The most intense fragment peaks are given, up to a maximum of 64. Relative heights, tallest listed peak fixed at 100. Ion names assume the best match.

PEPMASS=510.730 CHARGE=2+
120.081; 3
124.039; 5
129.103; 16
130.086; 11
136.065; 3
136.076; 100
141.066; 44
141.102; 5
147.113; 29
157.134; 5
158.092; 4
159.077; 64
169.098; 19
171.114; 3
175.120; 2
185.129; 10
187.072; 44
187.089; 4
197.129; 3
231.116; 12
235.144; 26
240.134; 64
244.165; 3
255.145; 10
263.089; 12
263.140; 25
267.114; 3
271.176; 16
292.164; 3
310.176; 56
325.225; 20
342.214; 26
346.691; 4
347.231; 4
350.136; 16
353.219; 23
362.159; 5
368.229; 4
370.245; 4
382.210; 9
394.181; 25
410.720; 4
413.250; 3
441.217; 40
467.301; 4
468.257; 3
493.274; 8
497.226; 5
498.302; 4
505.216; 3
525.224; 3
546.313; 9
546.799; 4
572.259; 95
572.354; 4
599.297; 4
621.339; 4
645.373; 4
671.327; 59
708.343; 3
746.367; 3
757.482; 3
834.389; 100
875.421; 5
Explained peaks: {"y1 +K": 147.113, "y2 +Y": 310.176, "y3 +M": 441.217, "y4 +M": 572.259, "y5 +V": 671.327, "y6 +Y": 834.389, "b2 +GE": 187.072, "b3 +Y": 350.136, "y1-H2O": 129.103, "y1-NH3": 130.086, "y2-H2O": 292.164, "a2": 159.077, "internal-VM": 231.116, "internal-YV-CO": 235.144, "internal-MM": 263.089, "internal-YV": 263.140, "internal-VMM": 362.159, "internal-YVM": 394.181, "internal-YVMM": 525.224, "immonium Y": 136.076}
Likeliest peptide: GEYVMMYK - 99%
Matched intensity: 66%

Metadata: The study covers Spodoptera frugiperda and Trichoplusia ni. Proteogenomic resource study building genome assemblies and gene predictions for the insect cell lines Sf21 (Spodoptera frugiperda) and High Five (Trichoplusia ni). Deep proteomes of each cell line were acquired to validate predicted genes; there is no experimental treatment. Sample details: strain: High Five; material: cells; extract: tryptic peptides, high pH reversed-phase prefractionated; method: MaxQuant Andromeda peak list, HCD FTMS. Proteins were proteolysed with trypsin. Fragment m/z values are singly charged equivalents where a charge could be assigned, and as recorded otherwise.